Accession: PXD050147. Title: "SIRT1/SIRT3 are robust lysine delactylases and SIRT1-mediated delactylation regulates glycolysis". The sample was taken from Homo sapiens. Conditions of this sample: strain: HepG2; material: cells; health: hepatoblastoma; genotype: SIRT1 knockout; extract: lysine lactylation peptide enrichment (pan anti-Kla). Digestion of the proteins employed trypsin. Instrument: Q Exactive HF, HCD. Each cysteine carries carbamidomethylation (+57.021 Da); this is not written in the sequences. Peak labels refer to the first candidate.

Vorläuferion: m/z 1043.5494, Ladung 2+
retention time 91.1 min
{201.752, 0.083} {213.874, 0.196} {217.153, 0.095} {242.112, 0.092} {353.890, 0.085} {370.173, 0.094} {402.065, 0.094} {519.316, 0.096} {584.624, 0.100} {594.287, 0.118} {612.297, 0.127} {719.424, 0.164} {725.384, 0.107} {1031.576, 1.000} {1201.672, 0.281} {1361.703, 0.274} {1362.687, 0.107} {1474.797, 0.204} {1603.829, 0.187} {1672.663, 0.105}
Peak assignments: y5+ at 519.316, y6+ +K(+72.02) at 719.424, y9+ +PSQ at 1031.576, y11+ +GL at 1201.672, y12+ +C at 1361.703, y13+ +L at 1474.797, y14+ +E at 1603.829, b5+ at 370.173, b7+ +LE at 612.297, b8+ +L at 725.384, b7-H2O+ at 594.287, internal PGS at 242.112
Proposed peptide: AGPGSLELCGLPSQK(+72.02)TASLK, 0.40
Neutral mass: 2085.084 Da